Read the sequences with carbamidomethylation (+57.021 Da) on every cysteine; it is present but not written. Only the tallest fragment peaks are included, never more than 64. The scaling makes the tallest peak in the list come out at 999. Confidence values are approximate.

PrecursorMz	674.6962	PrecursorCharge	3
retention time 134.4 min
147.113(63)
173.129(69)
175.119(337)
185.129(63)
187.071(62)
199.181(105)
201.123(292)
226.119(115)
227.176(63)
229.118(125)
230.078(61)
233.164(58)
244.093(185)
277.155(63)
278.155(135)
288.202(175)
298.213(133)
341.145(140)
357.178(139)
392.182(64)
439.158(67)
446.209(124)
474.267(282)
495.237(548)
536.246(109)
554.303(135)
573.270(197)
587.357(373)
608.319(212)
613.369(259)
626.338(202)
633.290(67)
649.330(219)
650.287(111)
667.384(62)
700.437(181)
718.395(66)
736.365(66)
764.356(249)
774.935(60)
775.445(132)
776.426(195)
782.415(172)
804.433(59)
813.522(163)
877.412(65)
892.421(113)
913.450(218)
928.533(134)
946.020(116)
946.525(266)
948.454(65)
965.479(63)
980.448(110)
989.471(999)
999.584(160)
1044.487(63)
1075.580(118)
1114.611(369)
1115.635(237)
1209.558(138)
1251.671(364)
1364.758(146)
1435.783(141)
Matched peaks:
ion	m/z
y1 +R	175.119
y2 +L	288.202
y4 +GE	474.267
y5 +L	587.357
y6 +L	700.437
y7 +I	813.522
y9 +AD	999.584
y10 +D	1114.611
y11 +H	1251.671
y11 2+	626.338
y12 +I	1364.758
y13 +A	1435.783
y13 2+	718.395
y14 2+ +L	774.935
y18 2+	946.020
b12	1209.558
internal GN(deam)G	230.078
internal LLA	298.213
internal HDAD	439.158
Candidate: MGN(deam)GLLAIHDADILLGELR (confidence 95%)
Formula: C88H148N24O28S | Theoretical neutral mass: 2021.0616 Da | Mass error: +2.6 ppm | Bond coverage: 13 of 18 | Protein's organism: Bdellovibrio bacteriovorus | Precursor neutral mass: 2021.067 Da | Order taken from the database: G2-L5, A11-D12, G16-E17

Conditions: Sample details: organism: Bdellovibrio bacteriovorus; material: cells; extract: whole cell extract; method: Q Exactive, HCD, 120 min gradient. For digestion, trypsin was used. The fragmentation method was HCD.